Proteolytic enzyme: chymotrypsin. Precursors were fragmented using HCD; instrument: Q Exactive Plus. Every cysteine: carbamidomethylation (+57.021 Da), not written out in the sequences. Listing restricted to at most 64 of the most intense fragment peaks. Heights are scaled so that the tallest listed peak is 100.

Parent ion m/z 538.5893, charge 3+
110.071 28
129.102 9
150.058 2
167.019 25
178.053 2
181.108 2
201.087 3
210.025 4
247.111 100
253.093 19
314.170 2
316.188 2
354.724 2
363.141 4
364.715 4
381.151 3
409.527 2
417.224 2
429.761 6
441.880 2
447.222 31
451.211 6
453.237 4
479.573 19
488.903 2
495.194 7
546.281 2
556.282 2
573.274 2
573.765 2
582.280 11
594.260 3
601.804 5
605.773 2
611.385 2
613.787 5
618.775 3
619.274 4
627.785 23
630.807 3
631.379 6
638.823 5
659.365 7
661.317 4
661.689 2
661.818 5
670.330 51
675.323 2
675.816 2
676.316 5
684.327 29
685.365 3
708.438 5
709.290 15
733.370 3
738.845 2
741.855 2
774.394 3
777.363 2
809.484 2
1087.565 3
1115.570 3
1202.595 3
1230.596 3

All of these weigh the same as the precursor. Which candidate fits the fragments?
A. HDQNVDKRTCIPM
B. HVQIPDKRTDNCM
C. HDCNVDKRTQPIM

Chosen: A (HDQNVDKRTCIPM).

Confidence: secure
What each peak is: y(1) at 150.058, y(2) at 247.111, y(7)²⁺ at 453.237, y(12)²⁺ at 738.845, b(2) at 253.093, b(3) at 381.151, b(4) at 495.194, b(5) at 594.260, b(6) at 709.290, b(10)²⁺ at 627.785, b(11)²⁺ at 684.327, b(3)-H2O at 363.141, b(10)-H2O²⁺ at 618.775, b(10)-NH3²⁺ at 619.274, b(11)-H2O²⁺ at 675.323, b(11)-NH3²⁺ at 675.816, internal KRTC at 546.281, imm(H) at 110.071